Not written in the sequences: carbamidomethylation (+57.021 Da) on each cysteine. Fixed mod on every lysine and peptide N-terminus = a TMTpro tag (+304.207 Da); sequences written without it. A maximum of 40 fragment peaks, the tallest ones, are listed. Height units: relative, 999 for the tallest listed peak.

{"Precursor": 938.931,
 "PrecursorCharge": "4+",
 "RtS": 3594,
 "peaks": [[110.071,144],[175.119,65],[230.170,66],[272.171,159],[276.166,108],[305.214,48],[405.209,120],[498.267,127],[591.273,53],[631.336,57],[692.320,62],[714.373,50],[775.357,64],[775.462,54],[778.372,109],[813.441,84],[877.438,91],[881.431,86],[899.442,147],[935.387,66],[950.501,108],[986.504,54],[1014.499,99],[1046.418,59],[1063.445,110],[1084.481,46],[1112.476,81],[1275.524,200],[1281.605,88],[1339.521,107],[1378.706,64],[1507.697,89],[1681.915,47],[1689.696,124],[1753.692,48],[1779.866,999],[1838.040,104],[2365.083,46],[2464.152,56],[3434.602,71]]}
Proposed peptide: S(ph)QEM(ox)VHLVNKEPSETPDQCM(ox)TADETR
Est. probability: 90%
Other possibilities: -
Theoretical neutral mass: 3751.7026 Da; Matched intensity: 45%; Cleavages seen: 8 of 25; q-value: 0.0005
Assigned peaks:
  110.071 Imm-H
  175.119 y1
  276.166 y2
  305.214 whole tag
  405.209 y3
  591.273 y5
  631.336 b3-98
  692.320 y6
  775.357 y7-64
  775.462 int VNKE
  778.372 b4-98
  877.438 b5-98
  935.387 y8-64
  1014.499 b6-98
  1063.445 y9-64
  1084.481 a6
  1112.476 b6
  1275.524 y11-64
  1339.521 y11
  1689.696 y15-64
  1753.692 y15
  2365.083 y18-64
  2464.152 y19-64

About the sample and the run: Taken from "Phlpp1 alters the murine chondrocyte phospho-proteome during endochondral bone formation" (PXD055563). Organism: Mus musculus. Conditions of this sample: material: chondrocytes; extract: phosphopeptide enriched (Fe-NTA); fraction: 02. Enzyme: trypsin. The data come from Orbitrap Fusion Lumos.